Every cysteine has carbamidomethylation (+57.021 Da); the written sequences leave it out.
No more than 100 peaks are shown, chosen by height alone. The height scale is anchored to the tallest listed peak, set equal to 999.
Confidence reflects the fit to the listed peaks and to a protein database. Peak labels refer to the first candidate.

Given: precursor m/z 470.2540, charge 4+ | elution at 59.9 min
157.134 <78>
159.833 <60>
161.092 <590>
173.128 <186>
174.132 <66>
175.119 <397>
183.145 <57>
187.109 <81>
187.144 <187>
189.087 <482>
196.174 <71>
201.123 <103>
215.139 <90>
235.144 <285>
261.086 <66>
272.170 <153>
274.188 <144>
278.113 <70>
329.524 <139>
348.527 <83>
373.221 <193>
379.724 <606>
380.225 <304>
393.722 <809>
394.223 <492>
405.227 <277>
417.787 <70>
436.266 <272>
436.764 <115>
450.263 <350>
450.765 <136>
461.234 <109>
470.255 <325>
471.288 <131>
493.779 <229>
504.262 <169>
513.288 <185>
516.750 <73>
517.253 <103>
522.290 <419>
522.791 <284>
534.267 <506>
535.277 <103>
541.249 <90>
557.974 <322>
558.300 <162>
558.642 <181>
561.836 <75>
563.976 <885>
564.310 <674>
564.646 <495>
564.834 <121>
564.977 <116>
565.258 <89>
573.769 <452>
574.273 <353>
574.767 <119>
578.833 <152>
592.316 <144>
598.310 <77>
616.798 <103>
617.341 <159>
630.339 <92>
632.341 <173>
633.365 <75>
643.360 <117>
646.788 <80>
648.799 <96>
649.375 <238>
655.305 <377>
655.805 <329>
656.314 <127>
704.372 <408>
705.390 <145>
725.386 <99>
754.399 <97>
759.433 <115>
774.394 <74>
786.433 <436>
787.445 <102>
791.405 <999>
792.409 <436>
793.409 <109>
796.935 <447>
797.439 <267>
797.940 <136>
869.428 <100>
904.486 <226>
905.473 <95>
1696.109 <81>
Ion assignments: 175.119: y1 | 274.188: y2 | 405.227: y3 | 534.267: y4 | 704.372: y6 | 791.405: y7 | 904.486: y8 | 796.935: y14²⁺ | 563.976: y15³⁺ | 189.087: b2 | 161.092: a2 | 470.255: prec⁴⁺ | 649.375: internal PGLRPQ | 564.310: y15³⁺+i | 564.646: y15³⁺+2i | 564.977: y15³⁺+3i | 792.409: y7+i | 793.409: y7+2i | 797.439: y14²⁺+i | 797.940: y14²⁺+2i
Match: STPGLRPQHLSGLEMVR [0.99]
PTMs: none
Chemical formula: C80H136N26O24S
Error: -3.9 ppm
Bond coverage: 9 of 16
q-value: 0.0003
Observed mass: 1876.987 Da
Order not fixed by the main ion series: S1-T2, G4-H9, G12-L13

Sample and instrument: Organism of origin: Cricetulus griseus. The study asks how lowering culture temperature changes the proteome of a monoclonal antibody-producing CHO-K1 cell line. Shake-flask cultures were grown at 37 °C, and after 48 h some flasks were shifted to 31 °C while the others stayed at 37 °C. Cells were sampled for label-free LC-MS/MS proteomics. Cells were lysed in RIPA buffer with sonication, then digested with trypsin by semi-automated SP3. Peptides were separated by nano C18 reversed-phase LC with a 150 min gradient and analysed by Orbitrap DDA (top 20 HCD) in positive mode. Sample details: strain: CHO-K1 (monoclonal antibody producing); material: cells; medium: SFM-II; treatment: temperature shift to 31 °C. Proteolytic enzyme: trypsin. The peptide ions were fragmented by HCD; the mass spectrometer was Orbitrap Eclipse.